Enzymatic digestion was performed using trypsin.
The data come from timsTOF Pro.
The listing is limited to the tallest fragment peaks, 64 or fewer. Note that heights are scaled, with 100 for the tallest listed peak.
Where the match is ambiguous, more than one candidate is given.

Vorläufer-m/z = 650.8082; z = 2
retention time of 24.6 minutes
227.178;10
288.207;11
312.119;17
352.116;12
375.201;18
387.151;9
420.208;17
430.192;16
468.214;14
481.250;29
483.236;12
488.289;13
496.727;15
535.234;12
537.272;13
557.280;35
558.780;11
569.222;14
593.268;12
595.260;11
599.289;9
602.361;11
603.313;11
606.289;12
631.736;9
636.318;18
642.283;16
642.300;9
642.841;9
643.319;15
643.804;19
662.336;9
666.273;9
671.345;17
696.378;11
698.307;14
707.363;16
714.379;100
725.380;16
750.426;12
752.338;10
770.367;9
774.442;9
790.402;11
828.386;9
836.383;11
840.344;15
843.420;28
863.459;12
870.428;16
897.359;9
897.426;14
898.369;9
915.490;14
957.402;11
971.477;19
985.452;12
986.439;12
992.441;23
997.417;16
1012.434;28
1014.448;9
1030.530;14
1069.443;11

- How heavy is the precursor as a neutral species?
  Neutral mass = 2 × (m/z − 1.00728) = 1299.602 Da.

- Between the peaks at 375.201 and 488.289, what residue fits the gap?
  The gap amounts to 113.088; the matching residue is leucine or isoleucine (L/I) at residue mass 113.084.

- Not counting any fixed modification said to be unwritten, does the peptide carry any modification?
  None.

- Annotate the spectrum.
  y3+ at 375.201 | y4+ at 488.289 | y6+ at 714.379 | y7+ at 843.420 | y8+ at 971.477 | y6-H2O+ at 696.378 | b3-H2O+ at 312.119 | b5-H2O+ at 569.222 | b6-H2O+ at 666.273 | p-NH3++ at 642.283 | int EQE at 387.151

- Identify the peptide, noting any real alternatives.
  * EAEQEPELEAR | 99%

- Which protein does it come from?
  Intraflagellar transport protein 140 homolog (IFT140, Q96RY7), residues 838 to 848.

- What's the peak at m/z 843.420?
  The peak at m/z 843.420 is y7+: the last 7 residues (EPELEAR), charge 1+.

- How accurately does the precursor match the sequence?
  The deviation from the calculated m/z of 650.8044 is +5.8 ppm.

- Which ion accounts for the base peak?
  m/z 714.379 corresponds to y6+, i.e. the last 6 residues (PELEAR), charge 1+.